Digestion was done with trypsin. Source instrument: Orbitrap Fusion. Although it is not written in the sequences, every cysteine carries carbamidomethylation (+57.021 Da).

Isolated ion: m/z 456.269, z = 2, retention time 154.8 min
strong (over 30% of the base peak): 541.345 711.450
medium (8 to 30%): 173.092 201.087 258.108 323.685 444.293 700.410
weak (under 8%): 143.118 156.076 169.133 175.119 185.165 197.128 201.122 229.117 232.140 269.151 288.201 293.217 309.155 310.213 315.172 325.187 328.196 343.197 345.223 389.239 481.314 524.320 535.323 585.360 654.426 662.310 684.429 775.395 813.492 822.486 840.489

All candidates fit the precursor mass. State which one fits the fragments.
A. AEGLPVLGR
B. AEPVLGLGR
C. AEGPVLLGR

AEGLPVLGR, labeled A. Count of matched b and y ions: 10 for A, 6 for B and 8 for C.

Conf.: very strong, 99%
Assignments: y(1) 175.119; y(2) 232.140; y(3) 345.223; y(4) 444.293; y(5) 541.345; y(6) 654.426; y(7) 711.450; y(8) 840.489; b(2) 201.087; b(3) 258.108; y(3)-NH3 328.196; y(5)-NH3 524.320; y(8)-H2O 822.486; a(2) 173.092; PV-CO internal 169.133; PV internal 197.128; LPV internal 310.213